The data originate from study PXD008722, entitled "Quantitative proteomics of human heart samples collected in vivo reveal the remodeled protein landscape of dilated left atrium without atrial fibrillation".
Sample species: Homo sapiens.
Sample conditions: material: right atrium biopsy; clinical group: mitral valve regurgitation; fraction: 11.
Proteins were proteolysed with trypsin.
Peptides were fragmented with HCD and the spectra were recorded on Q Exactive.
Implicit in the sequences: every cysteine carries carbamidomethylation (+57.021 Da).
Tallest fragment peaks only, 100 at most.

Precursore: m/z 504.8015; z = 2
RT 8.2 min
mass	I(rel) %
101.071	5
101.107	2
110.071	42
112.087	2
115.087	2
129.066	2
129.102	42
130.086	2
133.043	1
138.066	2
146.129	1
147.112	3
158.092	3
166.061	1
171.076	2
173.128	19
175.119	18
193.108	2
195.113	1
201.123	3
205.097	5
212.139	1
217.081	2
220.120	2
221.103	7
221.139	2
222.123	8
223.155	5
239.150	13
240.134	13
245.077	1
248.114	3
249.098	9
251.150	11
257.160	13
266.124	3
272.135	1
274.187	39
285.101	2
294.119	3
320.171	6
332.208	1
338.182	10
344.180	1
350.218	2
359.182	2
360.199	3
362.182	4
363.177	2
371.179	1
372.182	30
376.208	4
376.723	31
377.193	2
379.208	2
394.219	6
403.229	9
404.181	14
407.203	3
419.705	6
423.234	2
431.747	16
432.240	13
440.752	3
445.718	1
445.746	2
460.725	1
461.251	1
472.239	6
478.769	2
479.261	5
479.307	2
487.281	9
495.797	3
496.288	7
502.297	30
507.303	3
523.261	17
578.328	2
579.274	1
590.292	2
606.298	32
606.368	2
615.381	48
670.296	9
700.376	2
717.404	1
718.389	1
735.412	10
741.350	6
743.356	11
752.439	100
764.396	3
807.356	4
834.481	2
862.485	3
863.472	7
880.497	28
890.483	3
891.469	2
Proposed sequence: KQHLVEVR
Confidence in the match: 99%
Modifications: none; Formula: C44H77N15O12; Calculated mass: 1007.5876 Da; Precursor error: +0.8 ppm; Explained intensity: 61%; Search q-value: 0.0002; From protein: Cytoplasmic dynein 1 heavy chain 1 (DYNC1H1, Q14204); Protein positions: 3301-3308; Protein's organism: Homo sapiens; Neutral mass: 1007.588 Da
Explained peaks:
101.071,immonium Q
101.107,a1
110.071,immonium H
112.087,immonium R-NH3
158.092,y1-NH3
175.119,y1
223.155,int HL-CO
239.150,b2-H2O
240.134,b2-NH3
251.150,int HL
257.160,b2
266.124,int QH
274.187,y2
350.218,int HLV
376.208,b3-H2O
376.723,y6++
377.193,b3-NH3
379.208,int QHL
394.219,b3
403.229,y3
431.747,y7-H2O++
432.240,y7-NH3++
440.752,y7++
479.261,int HLVE
479.307,a4
495.797,prec-H2O++
496.288,prec-NH3++
502.297,y4
507.303,b4
606.368,b5
615.381,y5
717.404,b6-H2O
718.389,b6-NH3
735.412,b6
752.439,y6
834.481,b7
862.485,y7-H2O
863.472,y7-NH3
880.497,y7